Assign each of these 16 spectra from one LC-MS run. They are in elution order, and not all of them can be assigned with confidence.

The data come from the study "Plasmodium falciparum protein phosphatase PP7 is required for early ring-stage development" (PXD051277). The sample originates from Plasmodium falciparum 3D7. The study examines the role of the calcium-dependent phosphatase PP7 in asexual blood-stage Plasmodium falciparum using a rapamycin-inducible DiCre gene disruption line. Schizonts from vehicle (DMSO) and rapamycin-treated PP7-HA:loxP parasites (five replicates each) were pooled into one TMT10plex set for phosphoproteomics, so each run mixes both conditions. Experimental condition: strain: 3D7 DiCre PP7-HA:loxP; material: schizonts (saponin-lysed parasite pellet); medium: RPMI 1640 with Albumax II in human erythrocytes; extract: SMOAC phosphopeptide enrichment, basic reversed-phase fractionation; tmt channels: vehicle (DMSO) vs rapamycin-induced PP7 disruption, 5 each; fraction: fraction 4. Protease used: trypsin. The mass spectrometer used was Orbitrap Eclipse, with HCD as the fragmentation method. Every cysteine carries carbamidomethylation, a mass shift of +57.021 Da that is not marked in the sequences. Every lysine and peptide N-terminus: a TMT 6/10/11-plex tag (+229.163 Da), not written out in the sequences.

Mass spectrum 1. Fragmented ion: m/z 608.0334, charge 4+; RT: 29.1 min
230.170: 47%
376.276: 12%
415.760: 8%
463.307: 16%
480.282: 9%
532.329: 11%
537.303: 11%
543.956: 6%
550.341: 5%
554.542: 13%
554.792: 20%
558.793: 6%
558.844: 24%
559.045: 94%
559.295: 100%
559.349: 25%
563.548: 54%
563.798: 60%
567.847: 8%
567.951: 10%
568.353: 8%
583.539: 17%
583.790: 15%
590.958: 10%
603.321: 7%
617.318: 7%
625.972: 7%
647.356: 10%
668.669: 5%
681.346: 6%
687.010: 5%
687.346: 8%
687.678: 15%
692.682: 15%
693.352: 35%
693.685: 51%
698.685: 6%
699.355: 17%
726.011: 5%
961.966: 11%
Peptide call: NKEENCQS(ph)RDS(ph)SK [85%]
Backbone bonds with an ion: 7 of 12
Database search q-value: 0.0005
Peak assignments:
- 230.170: intact tag
- 376.276: y1
- 415.760: b3(2+)
- 463.307: y2
- 480.282: b4(2+)
- 532.329: y3-H3PO4
- 537.303: b5(2+)
- 583.539: precursor-H3PO4(4+)
- 583.790: precursor-H3PO4(4+)+i
- 617.318: b6(2+)
- 647.356: y4-H3PO4
- 681.346: b7(2+)

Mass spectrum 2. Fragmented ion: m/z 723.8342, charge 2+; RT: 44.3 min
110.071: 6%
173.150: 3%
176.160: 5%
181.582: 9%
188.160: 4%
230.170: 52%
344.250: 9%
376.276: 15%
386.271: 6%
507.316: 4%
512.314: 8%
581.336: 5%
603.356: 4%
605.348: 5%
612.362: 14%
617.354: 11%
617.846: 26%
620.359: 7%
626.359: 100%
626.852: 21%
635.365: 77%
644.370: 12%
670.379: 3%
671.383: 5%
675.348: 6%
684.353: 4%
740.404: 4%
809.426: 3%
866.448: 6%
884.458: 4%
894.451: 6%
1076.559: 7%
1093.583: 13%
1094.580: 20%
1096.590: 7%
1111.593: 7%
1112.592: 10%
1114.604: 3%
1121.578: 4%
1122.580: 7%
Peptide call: RGS(ph)S(ph)YMK [70%]; RGS(ph)SY(ph)MK [10%]; RGSS(ph)Y(ph)MK [5%]
The fragments leave the site open.
Peak assignments for the leading candidate:
- 230.170: intact tag
- 376.276: y1
- 386.271: b1
- 507.316: y2
- 512.314: b3-H3PO4
- 670.379: y3

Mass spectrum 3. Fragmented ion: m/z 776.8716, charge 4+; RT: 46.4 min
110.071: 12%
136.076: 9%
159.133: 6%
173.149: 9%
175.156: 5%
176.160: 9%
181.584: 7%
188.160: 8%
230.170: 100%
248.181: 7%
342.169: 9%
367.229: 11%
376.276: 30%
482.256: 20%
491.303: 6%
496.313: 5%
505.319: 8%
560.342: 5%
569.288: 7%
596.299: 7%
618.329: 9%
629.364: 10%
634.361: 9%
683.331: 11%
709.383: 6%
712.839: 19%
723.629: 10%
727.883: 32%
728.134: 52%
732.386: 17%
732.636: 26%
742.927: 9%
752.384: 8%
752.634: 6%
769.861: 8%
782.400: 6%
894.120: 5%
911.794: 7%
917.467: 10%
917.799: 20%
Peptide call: HDNLSNRENDNIS(ph)S(ph)QKEEK [99%]
Backbone bonds with an ion: 11 of 18
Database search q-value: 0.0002
Peak assignments:
- 110.071: imm. H
- 230.170: intact tag
- 367.229: b1
- 376.276: y1
- 482.256: b2
- 496.313: y4(2+)
- 505.319: y2
- 560.342: y5(2+)
- 596.299: b3
- 634.361: y3
- 709.383: b4
- 712.839: b10(2+)
- 752.384: precursor-H3PO4(4+)
- 752.634: precursor-H3PO4(4+)+i
- 769.861: b11(2+)

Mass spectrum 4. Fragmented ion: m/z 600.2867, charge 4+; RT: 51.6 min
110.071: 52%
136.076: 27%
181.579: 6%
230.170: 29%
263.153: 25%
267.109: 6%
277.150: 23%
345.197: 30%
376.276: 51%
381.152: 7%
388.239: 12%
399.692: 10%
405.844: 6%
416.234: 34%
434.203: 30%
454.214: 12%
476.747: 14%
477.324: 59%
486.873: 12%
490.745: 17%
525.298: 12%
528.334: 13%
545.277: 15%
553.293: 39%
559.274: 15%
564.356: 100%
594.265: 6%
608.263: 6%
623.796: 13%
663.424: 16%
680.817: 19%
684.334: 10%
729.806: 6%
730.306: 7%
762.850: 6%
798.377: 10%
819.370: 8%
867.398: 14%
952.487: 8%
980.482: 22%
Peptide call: DAHMNS(ph)LHENYNVSTK [99%]
Backbone bonds with an ion: 11 of 15
Peak assignments:
- 110.071: imm. H
- 136.076: imm. Y
- 230.170: intact tag
- 267.109: internal HE
- 277.150: b3(2+)
- 345.197: b1
- 376.276: y1
- 381.152: internal HEN
- 388.239: a2
- 399.692: b5(2+)
- 405.844: b8(3+)
- 416.234: b2
- 434.203: b6-H3PO4(2+)
- 477.324: y2
- 486.873: b10(3+)
- 490.745: b7-H3PO4(2+)
- 525.298: a3
- 553.293: b3
- 559.274: b8-H3PO4(2+)
- 564.356: y3
- 608.263: b8(2+)
- 623.796: b9-H3PO4(2+)
- 663.424: y4
- 680.817: b10-H3PO4(2+)
- 684.334: b4
- 729.806: b10(2+)
- 730.306: b10(2+)+i
- 798.377: b5
- 819.370: b12-H3PO4(2+)
- 867.398: b6-H3PO4
- 980.482: b7-H3PO4

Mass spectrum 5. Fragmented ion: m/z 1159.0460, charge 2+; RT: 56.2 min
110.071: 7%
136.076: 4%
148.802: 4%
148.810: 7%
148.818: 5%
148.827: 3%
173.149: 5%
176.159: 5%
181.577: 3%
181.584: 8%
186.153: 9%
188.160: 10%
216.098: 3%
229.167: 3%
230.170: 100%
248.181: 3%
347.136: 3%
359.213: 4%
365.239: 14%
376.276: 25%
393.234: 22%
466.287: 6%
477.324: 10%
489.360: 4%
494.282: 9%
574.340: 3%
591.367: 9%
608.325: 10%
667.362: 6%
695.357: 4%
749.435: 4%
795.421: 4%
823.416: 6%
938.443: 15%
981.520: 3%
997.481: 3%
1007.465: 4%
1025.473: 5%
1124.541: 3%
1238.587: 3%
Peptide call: YTNSQDSVNYS(ph)SANTK [90%]; YTNSQDSVNY(ph)SSANTK [5%]
The fragments leave the site open.
Backbone bonds with an ion: 13 of 15
Peak assignments for the leading candidate:
- 136.076: imm. Y
- 216.098: internal TN
- 230.170: intact tag
- 365.239: a1
- 376.276: y1
- 393.234: b1
- 466.287: a2
- 477.324: y2
- 494.282: b2
- 574.340: y3-NH3
- 591.367: y3
- 608.325: b3
- 667.362: a4
- 695.357: b4
- 749.435: y5
- 795.421: a5
- 823.416: b5
- 938.443: b6
- 981.520: y7-H3PO4
- 997.481: a7
- 1007.465: b7-H2O
- 1025.473: b7
- 1124.541: b8
- 1238.587: b9

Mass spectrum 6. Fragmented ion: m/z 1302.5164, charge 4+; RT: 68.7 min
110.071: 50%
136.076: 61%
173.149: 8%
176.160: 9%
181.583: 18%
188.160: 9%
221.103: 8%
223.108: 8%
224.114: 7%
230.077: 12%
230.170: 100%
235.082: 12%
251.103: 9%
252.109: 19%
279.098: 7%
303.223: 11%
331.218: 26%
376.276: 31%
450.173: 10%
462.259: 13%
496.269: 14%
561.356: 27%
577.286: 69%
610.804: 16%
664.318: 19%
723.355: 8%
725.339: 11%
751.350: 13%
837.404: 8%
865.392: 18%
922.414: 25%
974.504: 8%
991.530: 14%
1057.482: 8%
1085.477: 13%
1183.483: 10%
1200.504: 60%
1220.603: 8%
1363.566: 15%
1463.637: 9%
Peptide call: TMDSSNGYDYVNHM(ox)DNVQYS(ph)YDTEEDEDDNDNDNCRGQK [40%]; TMDSSNGYDYVNHM(ox)DNVQYSYDT(ph)EEDEDDNDNDNCRGQK [25%]; TMDSSNGYDYVNHM(ox)DNVQYSY(ph)DTEEDEDDNDNDNCRGQK [10%]; TMDSSNGYDYVNHM(ox)DNVQY(ph)SYDTEEDEDDNDNDNCRGQK [10%]
The fragments leave the site open.
Peak assignments for the leading candidate:
- 110.071: imm. H
- 136.076: imm. Y
- 224.114: internal NH-CO
- 230.077: internal DN
- 230.170: intact tag
- 251.103: internal YD-CO
- 252.109: internal NH
- 279.098: internal YD
- 303.223: a1
- 331.218: b1
- 376.276: y1
- 462.259: b2
- 496.269: y6(2+)
- 561.356: y3
- 577.286: b3
- 610.804: y8(2+)
- 664.318: b4
- 723.355: a5
- 725.339: y10(2+)
- 751.350: b5
- 865.392: b6
- 922.414: b7
- 974.504: y6-NH3
- 991.530: y6
- 1057.482: a8
- 1085.477: b8
- 1183.483: b9-NH3
- 1200.504: b9
- 1220.603: y8
- 1363.566: b10

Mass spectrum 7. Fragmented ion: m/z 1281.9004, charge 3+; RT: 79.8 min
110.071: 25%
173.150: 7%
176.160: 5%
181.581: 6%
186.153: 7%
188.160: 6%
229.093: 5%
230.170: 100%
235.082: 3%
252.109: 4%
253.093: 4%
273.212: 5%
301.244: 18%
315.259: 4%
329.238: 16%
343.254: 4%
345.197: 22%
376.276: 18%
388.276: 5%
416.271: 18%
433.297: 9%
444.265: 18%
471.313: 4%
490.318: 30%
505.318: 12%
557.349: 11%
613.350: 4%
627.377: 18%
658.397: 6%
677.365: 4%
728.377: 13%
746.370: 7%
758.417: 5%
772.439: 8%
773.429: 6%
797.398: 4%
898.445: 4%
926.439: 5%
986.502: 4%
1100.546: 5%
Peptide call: VSM(ox)NDS(ph)ELS(ph)LNNHDNNNDVIINNNMHGGK [75%]; VS(ph)M(ox)NDS(ph)ELSLNNHDNNNDVIINNNMHGGK [10%]; VS(ph)M(ox)NDSELS(ph)LNNHDNNNDVIINNNMHGGK [5%]
The fragments leave the site open.
Peak assignments for the leading candidate:
- 110.071: imm. H
- 230.170: intact tag
- 252.109: internal HGG
- 301.244: a1
- 329.238: b1
- 376.276: y1
- 388.276: a2
- 416.271: b2
- 433.297: y2
- 490.318: y3
- 613.350: b4-CH4SO
- 627.377: y4
- 728.377: b5-CH4SO
- 758.417: y5
- 986.502: y7
- 1100.546: y8

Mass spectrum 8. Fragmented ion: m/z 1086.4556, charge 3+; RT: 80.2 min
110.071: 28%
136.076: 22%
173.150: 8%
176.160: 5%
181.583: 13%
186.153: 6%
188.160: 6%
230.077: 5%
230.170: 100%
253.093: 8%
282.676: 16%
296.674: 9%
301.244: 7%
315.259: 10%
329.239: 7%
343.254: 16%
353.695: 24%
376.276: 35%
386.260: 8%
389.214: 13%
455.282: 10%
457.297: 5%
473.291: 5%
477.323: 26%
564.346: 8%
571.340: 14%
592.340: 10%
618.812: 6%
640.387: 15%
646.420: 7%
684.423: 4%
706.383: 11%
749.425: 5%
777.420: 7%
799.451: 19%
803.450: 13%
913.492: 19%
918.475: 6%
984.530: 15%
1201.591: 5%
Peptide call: VGS(ph)HNAYDNDQNNGYVS(ph)DDYYTK [85%]; VGS(ph)HNAYDNDQNNGY(ph)VSDDYYTK [10%]
The fragments leave the site open.
Backbone bonds with an ion: 7 of 22
Peak assignments for the leading candidate:
- 110.071: imm. H
- 136.076: imm. Y
- 230.077: internal DN
- 230.170: intact tag
- 296.674: b4-H3PO4(2+)
- 301.244: a1
- 329.239: b1
- 353.695: b5-H3PO4(2+)
- 376.276: y1
- 386.260: b2
- 389.214: b6-H3PO4(2+)
- 455.282: b3-H3PO4
- 477.323: y2
- 592.340: b4-H3PO4
- 640.387: y3
- 706.383: b5-H3PO4
- 777.420: b6-H3PO4
- 803.450: y4
- 918.475: y5
- 1201.591: y8-H3PO4

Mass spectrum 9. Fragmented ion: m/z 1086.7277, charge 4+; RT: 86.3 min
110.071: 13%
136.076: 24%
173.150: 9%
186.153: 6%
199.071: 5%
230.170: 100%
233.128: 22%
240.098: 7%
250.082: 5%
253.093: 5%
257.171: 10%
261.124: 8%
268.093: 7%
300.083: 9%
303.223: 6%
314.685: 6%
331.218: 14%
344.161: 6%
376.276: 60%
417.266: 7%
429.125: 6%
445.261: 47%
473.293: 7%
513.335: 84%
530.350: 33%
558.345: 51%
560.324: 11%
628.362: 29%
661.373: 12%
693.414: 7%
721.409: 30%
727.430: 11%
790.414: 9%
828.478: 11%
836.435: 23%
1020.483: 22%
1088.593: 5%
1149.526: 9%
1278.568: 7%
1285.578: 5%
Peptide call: TNIYDS(ph)DEES(ph)ESSEETSKDPYSSGPYTVDHK [15%]; TNIYDS(ph)DEESES(ph)SEETSKDPYSSGPYTVDHK [15%]; TNIYDS(ph)DEESESSEETS(ph)KDPYSSGPYTVDHK [15%]; TNIYDS(ph)DEESESS(ph)EETSKDPYSSGPYTVDHK [15%]
The fragments leave the site open.
Peak assignments for the leading candidate:
- 110.071: imm. H
- 136.076: imm. Y
- 230.170: intact tag
- 233.128: internal PY-CO
- 253.093: internal DH
- 257.171: y2(2+)
- 261.124: internal PY
- 303.223: a1
- 314.685: y3(2+)
- 331.218: b1
- 376.276: y1
- 417.266: a2
- 445.261: b2
- 473.293: internal KD
- 513.335: y2
- 530.350: a3
- 558.345: b3
- 560.324: internal SKD
- 628.362: y3
- 661.373: internal TSKD
- 693.414: a4
- 721.409: b4
- 727.430: y4
- 828.478: y5
- 836.435: b5
- 1020.483: b7-H3PO4
- 1088.593: y7
- 1149.526: b8-H3PO4
- 1278.568: b9-H3PO4

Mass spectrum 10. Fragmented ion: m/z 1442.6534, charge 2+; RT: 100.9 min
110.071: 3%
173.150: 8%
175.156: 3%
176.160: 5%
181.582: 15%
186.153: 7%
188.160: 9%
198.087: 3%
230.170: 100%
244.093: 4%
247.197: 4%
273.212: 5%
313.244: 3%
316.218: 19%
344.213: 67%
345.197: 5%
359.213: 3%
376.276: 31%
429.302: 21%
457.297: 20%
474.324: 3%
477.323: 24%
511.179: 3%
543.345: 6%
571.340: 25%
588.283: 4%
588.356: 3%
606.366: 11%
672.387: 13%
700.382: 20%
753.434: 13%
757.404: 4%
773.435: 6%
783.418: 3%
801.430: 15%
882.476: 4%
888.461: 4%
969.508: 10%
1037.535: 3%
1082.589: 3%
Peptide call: NINETSS(ph)ENENM(ox)NISEFETK [95%]
Backbone bonds with an ion: 13 of 19
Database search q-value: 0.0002
Peak assignments:
- 230.170: intact tag
- 244.093: internal NE
- 316.218: a1
- 344.213: b1
- 376.276: y1
- 429.302: a2
- 457.297: b2
- 477.323: y2
- 543.345: a3
- 571.340: b3
- 588.356: y3-H2O
- 606.366: y3
- 672.387: a4
- 700.382: b4
- 753.434: y4
- 773.435: a5
- 783.418: b5-H2O
- 801.430: b5
- 882.476: y5
- 888.461: b6
- 969.508: y6
- 1082.589: y7

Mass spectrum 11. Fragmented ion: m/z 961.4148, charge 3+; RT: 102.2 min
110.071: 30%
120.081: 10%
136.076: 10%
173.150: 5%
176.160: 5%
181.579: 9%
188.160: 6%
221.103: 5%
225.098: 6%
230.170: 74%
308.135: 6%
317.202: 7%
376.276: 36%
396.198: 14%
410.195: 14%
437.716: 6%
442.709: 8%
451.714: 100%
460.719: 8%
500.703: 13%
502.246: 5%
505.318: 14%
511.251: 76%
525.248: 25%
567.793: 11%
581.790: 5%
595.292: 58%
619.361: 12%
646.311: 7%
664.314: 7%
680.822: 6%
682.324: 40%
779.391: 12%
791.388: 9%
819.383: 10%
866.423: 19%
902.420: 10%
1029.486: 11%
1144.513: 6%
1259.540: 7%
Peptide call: SYDSHT(ph)FIESFDDYSCNEK [99%]
Backbone bonds with an ion: 13 of 18
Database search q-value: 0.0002
Peak assignments:
- 110.071: imm. H
- 120.081: imm. F
- 136.076: imm. Y
- 225.098: internal SH
- 230.170: intact tag
- 317.202: b1
- 376.276: y1
- 410.195: b5(2+)
- 451.714: b6-H3PO4(2+)
- 500.703: b6(2+)
- 505.318: y2
- 525.248: b7-H3PO4(2+)
- 581.790: b8-H3PO4(2+)
- 595.292: b3
- 619.361: y3
- 646.311: b9-H3PO4(2+)
- 664.314: b4-H2O
- 682.324: b4
- 779.391: y4
- 791.388: a5
- 819.383: b5
- 866.423: y5
- 902.420: b6-H3PO4
- 1029.486: y6
- 1144.513: y7
- 1259.540: y8

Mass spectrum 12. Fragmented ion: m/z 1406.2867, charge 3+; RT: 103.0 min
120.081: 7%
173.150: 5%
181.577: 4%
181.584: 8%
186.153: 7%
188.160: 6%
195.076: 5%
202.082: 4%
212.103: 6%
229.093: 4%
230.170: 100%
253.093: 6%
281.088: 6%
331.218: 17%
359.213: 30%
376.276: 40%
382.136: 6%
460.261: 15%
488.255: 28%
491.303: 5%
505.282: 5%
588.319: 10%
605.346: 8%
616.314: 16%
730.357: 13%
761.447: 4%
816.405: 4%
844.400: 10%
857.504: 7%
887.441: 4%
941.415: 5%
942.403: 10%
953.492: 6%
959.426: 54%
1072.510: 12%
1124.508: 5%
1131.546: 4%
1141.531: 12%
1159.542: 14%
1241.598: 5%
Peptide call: EEQNNDLSVFS(ph)SNEESNPNNNNS(ph)NYILRNDK [10%]; EEQNNDLSVFSSNEES(ph)NPNNNNS(ph)NYILRNDK [10%]; EEQNNDLSVFSS(ph)NEESNPNNNNS(ph)NYILRNDK [10%]; EEQNNDLSVFS(ph)SNEESNPNNNNSNY(ph)ILRNDK [10%]
The fragments leave the site open.
Peak assignments for the leading candidate:
- 120.081: imm. F
- 202.082: internal SN
- 212.103: internal NP
- 229.093: internal NN
- 230.170: intact tag
- 331.218: a1
- 359.213: b1
- 376.276: y1
- 460.261: a2
- 488.255: b2
- 491.303: y2
- 588.319: a3
- 605.346: y3
- 616.314: b3
- 730.357: b4
- 761.447: y4
- 816.405: a5
- 844.400: b5
- 857.504: y5-NH3
- 941.415: b6-H2O
- 942.403: b6-NH3
- 959.426: b6
- 1072.510: b7
- 1131.546: a8
- 1141.531: b8-H2O
- 1159.542: b8

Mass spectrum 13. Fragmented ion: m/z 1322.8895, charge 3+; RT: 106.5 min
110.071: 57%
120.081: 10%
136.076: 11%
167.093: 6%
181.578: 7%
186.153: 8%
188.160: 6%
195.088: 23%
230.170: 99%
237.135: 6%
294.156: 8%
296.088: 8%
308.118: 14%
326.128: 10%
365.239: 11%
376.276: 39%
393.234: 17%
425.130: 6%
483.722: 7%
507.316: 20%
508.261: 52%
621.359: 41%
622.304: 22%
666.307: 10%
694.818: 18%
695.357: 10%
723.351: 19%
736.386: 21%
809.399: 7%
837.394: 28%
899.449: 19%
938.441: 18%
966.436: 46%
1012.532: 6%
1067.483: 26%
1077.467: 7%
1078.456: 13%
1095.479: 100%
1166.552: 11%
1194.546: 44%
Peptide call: YDNTNEEVHGMFQS(ph)DEEYDNNNLYDNMK [70%]; YDNTNEEVHGMFQSDEEY(ph)DNNNLYDNMK [25%]
The fragments leave the site open.
Peak assignments for the leading candidate:
- 110.071: imm. H
- 120.081: imm. F
- 136.076: imm. Y
- 167.093: internal HG-CO
- 195.088: internal HG
- 230.170: intact tag
- 237.135: internal VH
- 294.156: internal VHG
- 326.128: internal HGM
- 365.239: a1
- 376.276: y1
- 393.234: b1
- 507.316: y2
- 508.261: b2
- 621.359: y3
- 622.304: b3
- 666.307: b9(2+)
- 694.818: b10(2+)
- 695.357: a4
- 723.351: b4
- 736.386: y4
- 809.399: a5
- 837.394: b5
- 899.449: y5
- 938.441: a6
- 966.436: b6
- 1012.532: y6
- 1067.483: a7
- 1077.467: b7-H2O
- 1078.456: b7-NH3
- 1095.479: b7
- 1166.552: a8
- 1194.546: b8

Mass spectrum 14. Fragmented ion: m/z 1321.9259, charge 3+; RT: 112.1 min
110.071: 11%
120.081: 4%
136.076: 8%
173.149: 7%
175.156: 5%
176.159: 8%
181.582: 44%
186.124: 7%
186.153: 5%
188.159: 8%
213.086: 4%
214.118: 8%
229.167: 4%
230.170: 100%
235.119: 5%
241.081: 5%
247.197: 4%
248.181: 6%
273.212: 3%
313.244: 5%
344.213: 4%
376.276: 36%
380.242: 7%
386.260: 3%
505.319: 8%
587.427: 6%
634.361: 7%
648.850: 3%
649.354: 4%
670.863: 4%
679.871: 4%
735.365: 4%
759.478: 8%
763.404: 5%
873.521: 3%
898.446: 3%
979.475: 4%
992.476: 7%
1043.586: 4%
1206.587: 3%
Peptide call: KGDNTS(ph)LSDM(ox)EEEY(ph)VNVNVNVNDEEEK [35%]; KGDNT(ph)SLSDM(ox)EEEY(ph)VNVNVNVNDEEEK [20%]; KGDNTSLS(ph)DM(ox)EEEY(ph)VNVNVNVNDEEEK [15%]; KGDNTS(ph)LS(ph)DM(ox)EEEYVNVNVNVNDEEEK [10%]
The fragments leave the site open.
Peak assignments for the leading candidate:
- 136.076: imm. Y
- 230.170: intact tag
- 376.276: y1
- 380.242: b3(2+)
- 505.319: y2
- 587.427: b1
- 634.361: y3
- 679.871: b9-H3PO4(2+)
- 759.478: b3
- 763.404: y4
- 873.521: b4
- 992.476: y6
- 1043.586: b6-H3PO4

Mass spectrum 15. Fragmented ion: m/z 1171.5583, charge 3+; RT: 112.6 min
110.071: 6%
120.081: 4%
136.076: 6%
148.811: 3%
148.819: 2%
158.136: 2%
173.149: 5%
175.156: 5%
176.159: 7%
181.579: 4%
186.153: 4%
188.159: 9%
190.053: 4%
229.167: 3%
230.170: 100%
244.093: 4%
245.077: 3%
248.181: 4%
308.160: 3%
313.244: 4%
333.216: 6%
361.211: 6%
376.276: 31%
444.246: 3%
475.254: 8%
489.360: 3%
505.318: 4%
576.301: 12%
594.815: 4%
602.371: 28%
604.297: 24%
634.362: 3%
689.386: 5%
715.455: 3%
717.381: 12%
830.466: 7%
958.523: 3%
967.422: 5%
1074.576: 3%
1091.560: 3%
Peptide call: MNEIIQNEY(ph)KYDDEDEETIPEK [45%]; MNEIIQNEYKY(ph)DDEDEETIPEK [40%]; MNEIIQNEYKYDDEDEET(ph)IPEK [15%]
The fragments leave the site open.
Peak assignments for the leading candidate:
- 136.076: imm. Y
- 230.170: intact tag
- 244.093: internal NE
- 245.077: internal DE
- 333.216: a1
- 361.211: b1
- 376.276: y1
- 475.254: b2
- 505.318: y2
- 576.301: a3
- 602.371: y3
- 604.297: b3
- 689.386: a4
- 715.455: y4
- 717.381: b4
- 830.466: b5
- 958.523: b6

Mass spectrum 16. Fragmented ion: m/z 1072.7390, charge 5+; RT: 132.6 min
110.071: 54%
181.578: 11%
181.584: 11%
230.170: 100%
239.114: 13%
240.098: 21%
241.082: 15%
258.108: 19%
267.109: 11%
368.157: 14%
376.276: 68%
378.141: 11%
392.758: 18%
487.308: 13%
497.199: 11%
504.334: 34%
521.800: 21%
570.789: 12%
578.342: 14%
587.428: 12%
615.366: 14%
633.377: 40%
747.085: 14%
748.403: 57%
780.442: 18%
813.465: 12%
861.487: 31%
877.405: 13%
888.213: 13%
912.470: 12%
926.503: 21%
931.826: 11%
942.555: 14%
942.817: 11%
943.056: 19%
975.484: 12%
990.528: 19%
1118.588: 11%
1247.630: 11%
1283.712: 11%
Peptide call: KQS(ph)EEIIEEKPEEVVEQVEETHEEPLEQEQELDEQK [90%]
Backbone bonds with an ion: 10 of 35
Peak assignments:
- 110.071: imm. H
- 230.170: intact tag
- 239.114: internal TH
- 240.098: internal EQ-H2O
- 258.108: internal EQ
- 267.109: internal HE
- 368.157: internal ETH
- 376.276: y1
- 392.758: b3-H3PO4(2+)
- 487.308: y2-NH3
- 497.199: internal EETH
- 504.334: y2
- 521.800: b5-H3PO4(2+)
- 570.789: b5(2+)
- 578.342: b6-H3PO4(2+)
- 587.428: b1
- 615.366: y3-H2O
- 633.377: y3
- 748.403: y4
- 861.487: y5
- 942.555: b10-H3PO4(2+)
- 943.056: b10-H3PO4(2+)+i
- 990.528: y6
- 1118.588: y7
- 1247.630: y8
- 1283.712: b16-H3PO4(2+)